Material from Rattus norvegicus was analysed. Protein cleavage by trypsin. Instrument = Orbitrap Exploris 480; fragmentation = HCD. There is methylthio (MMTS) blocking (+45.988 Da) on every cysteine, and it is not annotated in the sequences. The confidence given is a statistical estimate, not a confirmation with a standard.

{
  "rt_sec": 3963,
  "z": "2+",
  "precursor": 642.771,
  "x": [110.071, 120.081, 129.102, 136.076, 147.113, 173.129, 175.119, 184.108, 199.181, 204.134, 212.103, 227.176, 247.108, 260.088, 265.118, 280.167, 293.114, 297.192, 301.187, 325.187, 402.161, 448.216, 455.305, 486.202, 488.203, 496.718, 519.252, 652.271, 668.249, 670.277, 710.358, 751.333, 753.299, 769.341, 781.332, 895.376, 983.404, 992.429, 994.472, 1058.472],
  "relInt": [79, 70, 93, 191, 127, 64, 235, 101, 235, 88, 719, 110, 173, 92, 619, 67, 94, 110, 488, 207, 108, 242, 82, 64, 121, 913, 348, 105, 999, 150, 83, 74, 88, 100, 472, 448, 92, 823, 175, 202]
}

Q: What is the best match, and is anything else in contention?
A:
- EYPNICAGTDR | high

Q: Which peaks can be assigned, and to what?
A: 136.076: imm(Y), 175.119: y1, 184.108: internal PN-CO, 212.103: internal PN, 265.118: a2, 293.114: b2, 325.187: internal PNI, 448.216: y4, 486.202: b4-H2O, 488.203: y9-NH3++, 496.718: y9++, 519.252: y5, 668.249: y6, 781.332: y7, 895.376: y8, 992.429: y9

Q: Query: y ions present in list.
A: y1, y4, y5, y6, y7, y8 and y9.

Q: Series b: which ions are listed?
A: b2.

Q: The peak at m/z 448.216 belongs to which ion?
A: That peak, m/z 448.216, is y4: the last 4 residues (GTDR), charge 1+.